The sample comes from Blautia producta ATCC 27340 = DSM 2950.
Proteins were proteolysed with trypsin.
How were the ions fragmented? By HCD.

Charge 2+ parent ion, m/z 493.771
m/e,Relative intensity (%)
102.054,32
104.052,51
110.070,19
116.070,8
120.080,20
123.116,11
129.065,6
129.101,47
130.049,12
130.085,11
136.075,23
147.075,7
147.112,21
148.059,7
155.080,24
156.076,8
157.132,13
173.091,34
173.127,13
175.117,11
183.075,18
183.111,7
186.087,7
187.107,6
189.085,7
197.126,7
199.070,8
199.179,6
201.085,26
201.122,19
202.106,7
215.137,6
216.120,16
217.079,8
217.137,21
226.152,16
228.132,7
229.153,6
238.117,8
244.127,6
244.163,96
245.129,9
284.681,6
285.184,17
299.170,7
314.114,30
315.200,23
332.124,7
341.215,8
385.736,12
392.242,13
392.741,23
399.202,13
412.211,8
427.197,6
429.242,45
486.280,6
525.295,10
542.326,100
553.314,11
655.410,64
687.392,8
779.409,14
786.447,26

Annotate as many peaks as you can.
mz,ion
147.112,y1
244.163,y2
315.200,y3
429.242,y4
542.326,y5
655.410,y6
786.447,y7
201.085,b2
332.124,b3
129.101,y1-18
130.085,y1-17
226.152,y2-18
412.211,y4-17
525.295,y5-17
183.075,b2-18
314.114,b3-18
427.197,b4-18
102.054,a1
173.091,a2
186.087,internal NA
217.137,internal ML-28
228.132,internal LN
245.129,internal ML
299.170,internal LNA
341.215,internal LLN
104.052,imm M

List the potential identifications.
EAMLLNAPK (confidence 0.99)

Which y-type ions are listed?
y1, y2, y3, y4, y5, y6 and y7.